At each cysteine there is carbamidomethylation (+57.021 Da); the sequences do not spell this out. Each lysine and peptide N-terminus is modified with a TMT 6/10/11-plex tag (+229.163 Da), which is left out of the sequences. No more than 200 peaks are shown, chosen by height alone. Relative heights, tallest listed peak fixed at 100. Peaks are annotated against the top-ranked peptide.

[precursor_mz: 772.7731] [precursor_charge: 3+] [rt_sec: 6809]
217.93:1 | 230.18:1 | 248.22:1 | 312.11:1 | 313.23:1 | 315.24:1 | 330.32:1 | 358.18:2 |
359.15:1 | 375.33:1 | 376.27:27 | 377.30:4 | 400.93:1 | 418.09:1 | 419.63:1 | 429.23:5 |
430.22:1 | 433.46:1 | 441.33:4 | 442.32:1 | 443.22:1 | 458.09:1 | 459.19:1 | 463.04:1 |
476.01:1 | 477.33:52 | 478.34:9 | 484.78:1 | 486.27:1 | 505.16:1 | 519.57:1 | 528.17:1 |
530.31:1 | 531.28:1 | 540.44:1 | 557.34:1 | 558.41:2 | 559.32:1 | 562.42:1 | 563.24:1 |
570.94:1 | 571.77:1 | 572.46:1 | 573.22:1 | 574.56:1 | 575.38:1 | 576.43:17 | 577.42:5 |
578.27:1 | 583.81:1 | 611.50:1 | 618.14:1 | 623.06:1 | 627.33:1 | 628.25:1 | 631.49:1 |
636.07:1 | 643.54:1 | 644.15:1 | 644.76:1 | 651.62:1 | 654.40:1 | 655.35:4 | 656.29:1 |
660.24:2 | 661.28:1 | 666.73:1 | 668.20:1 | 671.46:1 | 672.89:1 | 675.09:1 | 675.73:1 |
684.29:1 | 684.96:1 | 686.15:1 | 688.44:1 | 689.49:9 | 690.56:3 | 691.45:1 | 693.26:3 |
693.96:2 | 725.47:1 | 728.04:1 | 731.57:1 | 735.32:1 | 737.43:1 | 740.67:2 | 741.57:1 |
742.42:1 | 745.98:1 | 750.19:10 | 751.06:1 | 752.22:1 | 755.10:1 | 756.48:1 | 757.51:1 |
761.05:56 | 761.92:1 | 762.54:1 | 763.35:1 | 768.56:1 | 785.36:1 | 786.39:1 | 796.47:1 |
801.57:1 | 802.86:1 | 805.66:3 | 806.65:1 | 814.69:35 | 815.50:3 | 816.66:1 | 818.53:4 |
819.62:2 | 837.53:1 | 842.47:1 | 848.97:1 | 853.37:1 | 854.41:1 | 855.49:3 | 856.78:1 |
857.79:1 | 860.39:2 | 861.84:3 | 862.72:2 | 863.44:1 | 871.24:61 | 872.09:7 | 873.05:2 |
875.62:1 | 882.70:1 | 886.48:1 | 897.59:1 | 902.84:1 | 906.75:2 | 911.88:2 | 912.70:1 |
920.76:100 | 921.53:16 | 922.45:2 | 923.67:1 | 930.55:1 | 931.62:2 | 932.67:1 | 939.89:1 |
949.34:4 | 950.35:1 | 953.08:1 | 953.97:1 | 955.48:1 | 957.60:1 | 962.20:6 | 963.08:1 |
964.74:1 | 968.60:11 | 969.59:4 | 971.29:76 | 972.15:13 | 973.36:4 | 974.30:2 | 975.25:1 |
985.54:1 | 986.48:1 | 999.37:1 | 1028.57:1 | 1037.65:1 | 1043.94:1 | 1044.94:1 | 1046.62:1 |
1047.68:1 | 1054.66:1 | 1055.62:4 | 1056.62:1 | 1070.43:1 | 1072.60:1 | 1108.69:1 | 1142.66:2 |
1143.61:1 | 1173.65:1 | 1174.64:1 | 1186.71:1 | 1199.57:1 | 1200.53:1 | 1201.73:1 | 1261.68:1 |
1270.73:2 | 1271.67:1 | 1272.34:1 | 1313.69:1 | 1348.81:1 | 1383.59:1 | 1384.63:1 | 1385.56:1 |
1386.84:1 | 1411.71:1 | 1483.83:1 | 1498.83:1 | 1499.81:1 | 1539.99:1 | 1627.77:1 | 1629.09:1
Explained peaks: 376.27 (y1 +K), 477.33 (y2 +T), 576.43 (y3 +V), 689.49 (y4 +L), 818.53 (y5 +E), 429.23 (b2 +QA), 655.35 (b4 +PE), 855.49 (b6 +LS), 968.60 (b7 +L), 1055.62 (b8 +S), 693.26 (b11(2+) +SQD), 750.19 (b12(2+) +L), 814.69 (b13(2+) +E), 871.24 (b14(2+) +L), 920.76 (b15(2+) +V), 971.29 (b16(2+) +T), 805.66 (b13-H2O(2+)), 962.20 (b16-H2O(2+)), 377.30 (y1 13C), 430.22 (b2 13C), 478.34 (y2 13C), 577.42 (y3 13C), 656.29 (b4 13C), 690.56 (y4 13C), 819.62 (y5 13C), 969.59 (b7 13C), 1056.62 (b8 13C)
Proposed sequence: QAPELSLSSQDLELVTK
Estimated probability: 0.99
Competing matches: none
Monoisotopic mass: 2315.2990 Da | Precursor mass error: -0.7 ppm | Matched intensity: 68% | Organism: Homo sapiens | Observed mass: 2315.297 Da | Residues the ladder does not order: Q1-A2, P3-E4, L5-S6, S9-D11

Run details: Species: Homo sapiens. Experimental condition: fraction: 2. The enzyme used for digestion was trypsin. Mass spectrometer Orbitrap Fusion Lumos, fragmentation CID. Fragment m/z values are accurate only to about 0.5.